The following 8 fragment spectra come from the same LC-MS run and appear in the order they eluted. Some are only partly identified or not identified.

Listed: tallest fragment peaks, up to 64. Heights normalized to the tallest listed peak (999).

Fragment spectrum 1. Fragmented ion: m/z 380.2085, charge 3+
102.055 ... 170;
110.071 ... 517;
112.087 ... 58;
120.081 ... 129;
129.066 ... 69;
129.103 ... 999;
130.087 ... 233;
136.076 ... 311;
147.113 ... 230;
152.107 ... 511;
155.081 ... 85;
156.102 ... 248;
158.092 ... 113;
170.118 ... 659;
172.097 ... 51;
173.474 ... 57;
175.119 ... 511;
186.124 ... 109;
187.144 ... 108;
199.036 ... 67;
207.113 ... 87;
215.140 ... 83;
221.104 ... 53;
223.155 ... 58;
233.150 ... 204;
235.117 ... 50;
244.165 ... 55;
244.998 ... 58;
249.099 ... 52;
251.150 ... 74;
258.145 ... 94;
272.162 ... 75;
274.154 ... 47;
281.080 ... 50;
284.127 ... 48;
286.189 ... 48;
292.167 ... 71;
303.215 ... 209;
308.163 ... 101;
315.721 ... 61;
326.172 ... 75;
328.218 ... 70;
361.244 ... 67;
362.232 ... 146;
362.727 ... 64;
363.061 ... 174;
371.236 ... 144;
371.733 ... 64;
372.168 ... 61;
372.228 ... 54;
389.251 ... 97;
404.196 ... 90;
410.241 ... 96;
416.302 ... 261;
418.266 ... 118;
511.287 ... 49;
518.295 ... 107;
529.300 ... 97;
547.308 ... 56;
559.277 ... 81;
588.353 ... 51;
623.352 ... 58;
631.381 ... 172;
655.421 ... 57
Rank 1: KYTQAEGK[hydroxyisobutyryl]K
Confidence: toss-up
Also possible: none found
Observed mass: 1137.604 Da
Fragment matches:
  147.113 y1+
  361.244 y2+
  418.266 y3+
  547.308 y4+
  274.154 y4++
  292.167 b2+
  129.103 y1-H2O+
  130.087 y1-NH3+
  529.300 y4-H2O+
  102.055 imm. E
  136.076 imm. Y

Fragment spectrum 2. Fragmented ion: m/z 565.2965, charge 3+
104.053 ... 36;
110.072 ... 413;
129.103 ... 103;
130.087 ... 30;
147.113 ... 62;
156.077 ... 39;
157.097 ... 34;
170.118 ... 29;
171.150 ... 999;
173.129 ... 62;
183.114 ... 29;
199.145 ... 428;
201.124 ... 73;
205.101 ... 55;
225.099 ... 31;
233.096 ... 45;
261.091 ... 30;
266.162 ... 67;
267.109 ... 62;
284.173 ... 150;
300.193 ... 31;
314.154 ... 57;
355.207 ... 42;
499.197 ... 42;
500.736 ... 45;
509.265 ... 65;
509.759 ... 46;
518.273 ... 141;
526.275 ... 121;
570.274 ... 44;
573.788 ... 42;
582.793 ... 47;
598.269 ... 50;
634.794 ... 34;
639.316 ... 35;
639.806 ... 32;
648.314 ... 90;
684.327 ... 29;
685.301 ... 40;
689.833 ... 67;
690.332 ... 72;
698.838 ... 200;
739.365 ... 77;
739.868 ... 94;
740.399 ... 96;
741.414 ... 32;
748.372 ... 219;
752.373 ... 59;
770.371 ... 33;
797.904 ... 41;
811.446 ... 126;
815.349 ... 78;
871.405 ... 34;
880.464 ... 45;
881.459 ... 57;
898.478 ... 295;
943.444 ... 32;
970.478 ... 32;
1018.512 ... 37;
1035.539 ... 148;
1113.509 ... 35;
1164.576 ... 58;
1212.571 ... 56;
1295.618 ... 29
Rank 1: VVVTMEHSAK[hydroxyisobutyryl]GNAHK
Confidence: very likely
Also possible: none found
Calculated mass: 1692.8617 Da
Matched intensity: 83%
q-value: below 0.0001
Observed mass: 1692.868 Da
Fragment matches:
  147.113 y1+
  284.173 y2+
  355.207 y3+
  526.275 y5+
  811.446 y7+
  898.478 y8+
  1035.539 y9+
  518.273 y9++
  1164.576 y10+
  582.793 y10++
  1295.618 y11+
  648.314 y11++
  698.838 y12++
  748.372 y13++
  797.904 y14++
  199.145 b2+
  129.103 y1-H2O+
  130.087 y1-NH3+
  266.162 y2-H2O+
  880.464 y8-H2O+
  1018.512 y9-NH3+
  509.265 y9-H2O++
  509.759 y9-NH3++
  573.788 y10-H2O++
  639.806 y11-NH3++
  689.833 y12-H2O++
  739.365 y13-H2O++
  171.150 a2+
  173.129 internal VT-CO
  183.114 internal VT-H2O
  201.124 internal VT
  205.101 internal TM-CO
  225.099 internal HS
  233.096 internal TM
  261.091 internal ME
  267.109 internal EH
  300.193 internal VVT
  499.197 internal TMEH
  104.053 imm. M
  110.072 imm. H
  690.332 y12-H2O++ iso1
  739.868 y13-H2O++ iso1

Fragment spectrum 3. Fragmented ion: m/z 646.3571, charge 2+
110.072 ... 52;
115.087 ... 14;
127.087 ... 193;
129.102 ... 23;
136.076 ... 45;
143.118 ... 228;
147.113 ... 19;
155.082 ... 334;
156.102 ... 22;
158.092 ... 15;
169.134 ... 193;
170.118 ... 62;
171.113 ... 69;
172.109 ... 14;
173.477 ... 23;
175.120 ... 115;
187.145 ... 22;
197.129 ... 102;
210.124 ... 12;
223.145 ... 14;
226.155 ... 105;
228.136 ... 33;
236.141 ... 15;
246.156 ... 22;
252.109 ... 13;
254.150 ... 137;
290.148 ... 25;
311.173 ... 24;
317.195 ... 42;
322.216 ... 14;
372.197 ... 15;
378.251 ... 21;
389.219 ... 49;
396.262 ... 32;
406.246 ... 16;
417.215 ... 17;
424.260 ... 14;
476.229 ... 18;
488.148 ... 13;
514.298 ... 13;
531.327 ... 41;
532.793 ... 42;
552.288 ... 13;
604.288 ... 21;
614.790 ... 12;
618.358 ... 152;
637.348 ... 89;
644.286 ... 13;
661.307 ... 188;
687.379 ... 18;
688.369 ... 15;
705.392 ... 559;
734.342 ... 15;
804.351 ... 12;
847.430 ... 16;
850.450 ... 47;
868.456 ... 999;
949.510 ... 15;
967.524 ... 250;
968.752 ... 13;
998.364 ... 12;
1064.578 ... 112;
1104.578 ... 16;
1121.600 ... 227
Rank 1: GIGPVYSSK[hydroxyisobutyryl]AAR
Confidence: very likely
Also possible: none found
Calculated mass: 1290.6932 Da
Matched intensity: 83%
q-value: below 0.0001
Observed mass: 1290.700 Da
Fragment matches:
  175.120 y1+
  246.156 y2+
  317.195 y3+
  531.327 y4+
  618.358 y5+
  705.392 y6+
  868.456 y7+
  967.524 y8+
  1064.578 y9+
  532.793 y9++
  1121.600 y10+
  171.113 b2+
  228.136 b3+
  424.260 b5+
  158.092 y1-NH3+
  514.298 y4-NH3+
  687.379 y6-H2O+
  688.369 y6-NH3+
  850.450 y7-H2O+
  949.510 y8-H2O+
  1104.578 y10-NH3+
  210.124 b3-H2O+
  406.246 b5-H2O+
  143.118 a2+
  396.262 a5+
  637.348 precursor-H2O++
  127.087 internal GP-CO
  155.082 internal GP
  169.134 internal PV-CO
  197.129 internal PV
  254.150 internal GPV
  417.215 internal GPVY
  136.076 imm. Y

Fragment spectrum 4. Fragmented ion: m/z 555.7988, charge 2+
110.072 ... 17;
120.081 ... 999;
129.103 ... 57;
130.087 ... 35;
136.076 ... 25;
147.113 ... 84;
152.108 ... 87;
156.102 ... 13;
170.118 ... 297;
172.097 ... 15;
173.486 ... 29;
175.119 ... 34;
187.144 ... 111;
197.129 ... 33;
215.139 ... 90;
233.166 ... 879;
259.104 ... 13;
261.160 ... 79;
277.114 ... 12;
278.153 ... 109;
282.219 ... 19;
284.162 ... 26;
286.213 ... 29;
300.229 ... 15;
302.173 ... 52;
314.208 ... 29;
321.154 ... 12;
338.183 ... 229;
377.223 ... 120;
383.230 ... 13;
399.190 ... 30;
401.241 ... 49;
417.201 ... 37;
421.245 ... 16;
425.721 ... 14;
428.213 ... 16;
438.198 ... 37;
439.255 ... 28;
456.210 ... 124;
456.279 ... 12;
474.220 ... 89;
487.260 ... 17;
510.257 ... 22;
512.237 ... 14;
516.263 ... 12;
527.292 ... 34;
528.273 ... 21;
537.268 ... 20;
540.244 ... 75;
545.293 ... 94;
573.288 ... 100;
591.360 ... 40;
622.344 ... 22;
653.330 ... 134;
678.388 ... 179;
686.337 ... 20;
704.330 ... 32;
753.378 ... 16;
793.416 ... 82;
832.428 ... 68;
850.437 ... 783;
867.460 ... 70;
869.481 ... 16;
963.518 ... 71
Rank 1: FIGDSK[hydroxyisobutyryl]VMK
Confidence: very likely
Also possible: none found
Calculated mass: 1109.5791 Da
Matched intensity: 66%
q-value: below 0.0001
Observed mass: 1109.583 Da
Fragment matches:
  147.113 y1+
  278.153 y2+
  377.223 y3+
  591.360 y4+
  678.388 y5+
  793.416 y6+
  850.437 y7+
  425.721 y7++
  963.518 y8+
  261.160 b2+
  129.103 y1-H2O+
  130.087 y1-NH3+
  832.428 y7-H2O+
  233.166 a2+
  284.162 internal SK[hydroxyisobutyryl]-H2O
  286.213 internal K[hydroxyisobutyryl]V-CO
  302.173 internal SK[hydroxyisobutyryl]
  314.208 internal K[hydroxyisobutyryl]V
  383.230 internal SK[hydroxyisobutyryl]V-H2O
  399.190 internal DSK[hydroxyisobutyryl]-H2O
  401.241 internal SK[hydroxyisobutyryl]V
  417.201 internal DSK[hydroxyisobutyryl]
  474.220 internal GDSK[hydroxyisobutyryl]
  120.081 imm. F

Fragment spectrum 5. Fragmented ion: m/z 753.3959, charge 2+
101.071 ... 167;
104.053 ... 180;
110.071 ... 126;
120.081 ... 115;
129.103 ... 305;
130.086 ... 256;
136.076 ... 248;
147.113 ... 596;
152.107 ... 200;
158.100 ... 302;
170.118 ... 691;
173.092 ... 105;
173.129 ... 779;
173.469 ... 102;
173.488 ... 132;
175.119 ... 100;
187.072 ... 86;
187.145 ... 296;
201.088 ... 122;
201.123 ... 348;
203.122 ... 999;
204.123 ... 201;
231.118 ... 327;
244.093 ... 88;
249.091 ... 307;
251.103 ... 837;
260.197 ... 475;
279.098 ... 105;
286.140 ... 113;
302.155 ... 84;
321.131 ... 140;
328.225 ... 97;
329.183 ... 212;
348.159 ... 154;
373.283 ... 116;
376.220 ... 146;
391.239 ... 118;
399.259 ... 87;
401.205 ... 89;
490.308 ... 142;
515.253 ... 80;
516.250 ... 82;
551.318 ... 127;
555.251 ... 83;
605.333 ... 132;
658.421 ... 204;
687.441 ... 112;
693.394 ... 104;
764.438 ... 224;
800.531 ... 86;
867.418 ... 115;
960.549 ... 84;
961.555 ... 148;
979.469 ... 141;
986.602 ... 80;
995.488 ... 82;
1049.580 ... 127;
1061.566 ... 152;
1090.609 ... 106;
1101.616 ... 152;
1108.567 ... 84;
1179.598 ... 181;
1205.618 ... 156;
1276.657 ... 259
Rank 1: MVADEC[Carbamidomethyl]LNK[hydroxyisobutyryl]VIK
Confidence: very likely
Also possible: none found
Calculated mass: 1504.7629 Da
Matched intensity: 29%
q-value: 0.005
Observed mass: 1504.777 Da
Fragment matches:
  147.113 y1+
  260.197 y2+
  687.441 y5+
  800.531 y6+
  960.549 y7+
  231.118 b2+
  302.155 b3+
  129.103 y1-H2O+
  130.086 y1-NH3+
  203.122 a2+
  286.140 internal VAD
  104.053 imm. M
  204.123 a2+ iso1

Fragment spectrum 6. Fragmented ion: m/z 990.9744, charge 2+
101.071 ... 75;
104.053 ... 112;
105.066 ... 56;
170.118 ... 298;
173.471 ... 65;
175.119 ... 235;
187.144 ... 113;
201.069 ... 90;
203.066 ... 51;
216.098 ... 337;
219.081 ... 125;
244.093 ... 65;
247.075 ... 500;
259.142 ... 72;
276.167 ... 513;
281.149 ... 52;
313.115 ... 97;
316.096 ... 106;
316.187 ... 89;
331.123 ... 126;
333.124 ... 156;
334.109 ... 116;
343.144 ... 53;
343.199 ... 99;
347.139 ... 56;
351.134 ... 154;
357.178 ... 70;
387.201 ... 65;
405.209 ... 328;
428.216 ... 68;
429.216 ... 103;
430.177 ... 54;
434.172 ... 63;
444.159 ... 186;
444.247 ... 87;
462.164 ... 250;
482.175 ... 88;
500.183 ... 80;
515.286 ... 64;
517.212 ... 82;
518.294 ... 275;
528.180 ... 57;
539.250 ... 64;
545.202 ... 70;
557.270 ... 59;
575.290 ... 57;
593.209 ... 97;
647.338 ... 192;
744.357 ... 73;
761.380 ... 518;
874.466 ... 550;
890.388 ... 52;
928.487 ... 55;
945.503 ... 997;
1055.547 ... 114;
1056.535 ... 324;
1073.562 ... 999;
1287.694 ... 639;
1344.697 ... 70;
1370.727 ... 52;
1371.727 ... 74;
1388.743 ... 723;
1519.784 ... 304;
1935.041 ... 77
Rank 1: MDSQMTK[hydroxyisobutyryl]QALNEIETR
Confidence: very likely
Also possible: none found
Calculated mass: 1979.9292 Da
Matched intensity: 84%
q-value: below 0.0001
Observed mass: 1979.934 Da
Fragment matches:
  175.119 y1+
  276.167 y2+
  405.209 y3+
  518.294 y4+
  647.338 y5+
  761.380 y6+
  874.466 y7+
  945.503 y8+
  1073.562 y9+
  1287.694 y10+
  1388.743 y11+
  1519.784 y12+
  247.075 b2+
  334.109 b3+
  462.164 b4+
  593.209 b5+
  259.142 y2-NH3+
  387.201 y3-H2O+
  744.357 y6-NH3+
  1055.547 y9-H2O+
  1056.535 y9-NH3+
  1370.727 y11-H2O+
  1371.727 y11-NH3+
  316.096 b3-H2O+
  444.159 b4-H2O+
  219.081 a2+
  434.172 a4+
  203.066 internal DS
  216.098 internal SQ
  244.093 internal NE
  313.115 internal DSQ-H2O
  316.187 internal TK[hydroxyisobutyryl]
  331.123 internal DSQ
  343.199 internal K[hydroxyisobutyryl]Q
  347.139 internal SQM
  357.178 internal LNE
  428.216 internal ALNE
  444.247 internal TK[hydroxyisobutyryl]Q
  515.286 internal TK[hydroxyisobutyryl]QA
  575.290 internal QMTK[hydroxyisobutyryl]
  101.071 imm. Q
  104.053 imm. M

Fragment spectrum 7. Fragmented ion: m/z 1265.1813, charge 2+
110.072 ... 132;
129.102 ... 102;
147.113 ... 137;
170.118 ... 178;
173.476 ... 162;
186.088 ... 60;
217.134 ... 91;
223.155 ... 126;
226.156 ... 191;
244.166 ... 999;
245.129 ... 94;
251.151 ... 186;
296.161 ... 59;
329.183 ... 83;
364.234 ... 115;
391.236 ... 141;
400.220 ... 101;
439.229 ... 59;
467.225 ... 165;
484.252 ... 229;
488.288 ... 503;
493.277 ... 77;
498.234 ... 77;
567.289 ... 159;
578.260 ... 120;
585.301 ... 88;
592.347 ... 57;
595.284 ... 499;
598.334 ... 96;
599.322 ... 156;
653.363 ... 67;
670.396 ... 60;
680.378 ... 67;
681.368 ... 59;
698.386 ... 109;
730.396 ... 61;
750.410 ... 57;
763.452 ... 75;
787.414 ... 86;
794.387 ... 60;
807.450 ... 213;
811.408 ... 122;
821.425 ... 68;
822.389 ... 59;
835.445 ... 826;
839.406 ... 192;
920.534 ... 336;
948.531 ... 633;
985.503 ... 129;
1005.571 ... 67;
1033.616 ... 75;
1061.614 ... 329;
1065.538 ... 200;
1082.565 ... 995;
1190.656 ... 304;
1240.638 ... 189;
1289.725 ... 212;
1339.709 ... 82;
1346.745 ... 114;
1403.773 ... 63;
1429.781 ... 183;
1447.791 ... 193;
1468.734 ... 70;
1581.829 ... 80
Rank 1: GQAGGK[hydroxyisobutyryl]LHIIEVGTPPTGNQPFPK
Confidence: very likely
Also possible: none found
Calculated mass: 2528.3387 Da
Matched intensity: 83%
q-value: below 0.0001
Observed mass: 2528.348 Da
Fragment matches:
  147.113 y1+
  244.166 y2+
  391.236 y3+
  488.288 y4+
  730.396 y6+
  787.414 y7+
  1082.565 y10+
  1240.638 y12+
  1339.709 y13+
  1468.734 y14+
  1581.829 y15+
  186.088 b2+
  585.301 b6+
  698.386 b7+
  835.445 b8+
  948.531 b9+
  1061.614 b10+
  1190.656 b11+
  1289.725 b12+
  1346.745 b13+
  1447.791 b14+
  129.102 y1-H2O+
  226.156 y2-H2O+
  599.322 y5-NH3+
  1065.538 y10-NH3+
  567.289 b6-H2O+
  680.378 b7-H2O+
  1429.781 b14-H2O+
  807.450 a8+
  920.534 a9+
  1033.616 a10+
  217.134 internal PF-CO
  223.155 internal LH-CO
  245.129 internal PF
  251.151 internal LH
  296.161 internal TPP
  329.183 internal GGK[hydroxyisobutyryl]
  364.234 internal LHI
  400.220 internal AGGK[hydroxyisobutyryl]
  467.225 internal PPTGN
  493.277 internal HIIE
  498.234 internal PTGNQ
  595.284 internal PPTGNQ
  110.072 imm. H

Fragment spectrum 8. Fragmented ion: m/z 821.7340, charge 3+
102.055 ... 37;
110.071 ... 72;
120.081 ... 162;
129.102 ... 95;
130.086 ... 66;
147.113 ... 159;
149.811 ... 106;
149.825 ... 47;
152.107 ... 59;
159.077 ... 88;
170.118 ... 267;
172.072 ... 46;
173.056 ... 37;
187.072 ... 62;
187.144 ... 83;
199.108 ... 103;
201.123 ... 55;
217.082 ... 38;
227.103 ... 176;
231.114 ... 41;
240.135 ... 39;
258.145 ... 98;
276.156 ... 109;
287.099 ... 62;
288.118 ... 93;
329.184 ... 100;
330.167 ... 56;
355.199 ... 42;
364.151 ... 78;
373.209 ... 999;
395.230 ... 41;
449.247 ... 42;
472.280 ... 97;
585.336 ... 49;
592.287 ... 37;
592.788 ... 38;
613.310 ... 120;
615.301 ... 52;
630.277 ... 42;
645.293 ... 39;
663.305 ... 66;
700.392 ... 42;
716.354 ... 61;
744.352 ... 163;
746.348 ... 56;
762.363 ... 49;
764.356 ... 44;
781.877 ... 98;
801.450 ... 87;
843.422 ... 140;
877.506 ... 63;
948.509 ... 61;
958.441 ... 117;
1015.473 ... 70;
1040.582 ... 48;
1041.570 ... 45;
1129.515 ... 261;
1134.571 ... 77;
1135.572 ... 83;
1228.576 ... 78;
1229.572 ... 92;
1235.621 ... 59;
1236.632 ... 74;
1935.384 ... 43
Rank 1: GGK[hydroxyisobutyryl]FHMVDGNVTGEFTDLVPEK
Confidence: very likely
Also possible: none found
Calculated mass: 2462.1788 Da
Matched intensity: 74%
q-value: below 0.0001
Observed mass: 2462.180 Da
Fragment matches:
  147.113 y1+
  276.156 y2+
  373.209 y3+
  472.280 y4+
  700.392 y6+
  948.509 y8+
  1134.571 y10+
  1235.621 y11+
  329.184 b3+
  613.310 b5+
  744.352 b6+
  843.422 b7+
  958.441 b8+
  1015.473 b9+
  1129.515 b10+
  1228.576 b11+
  129.102 y1-H2O+
  130.086 y1-NH3+
  258.145 y2-H2O+
  355.199 y3-H2O+
  716.354 y13-NH3++
  159.077 internal TG
  172.072 internal GN
  173.056 internal DG
  187.072 internal GE
  199.108 internal PE-CO
  201.123 internal VT
  217.082 internal TD
  227.103 internal PE
  287.099 internal DGN
  288.118 internal TGE
  330.167 internal TDL
  364.151 internal FTD
  102.055 imm. E
  110.071 imm. H
  120.081 imm. F
  1135.572 y10+ iso1
  1229.572 b11+ iso1
  1236.632 y11+ iso1

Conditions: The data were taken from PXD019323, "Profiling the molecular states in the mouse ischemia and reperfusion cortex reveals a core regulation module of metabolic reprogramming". Derived from Mus musculus. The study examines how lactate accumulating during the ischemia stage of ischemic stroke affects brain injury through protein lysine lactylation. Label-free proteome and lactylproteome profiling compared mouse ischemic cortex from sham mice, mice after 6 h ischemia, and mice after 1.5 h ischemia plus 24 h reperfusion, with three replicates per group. Digestion protease: trypsin. Note that the data were acquired on Q Exactive Plus with HCD fragmentation.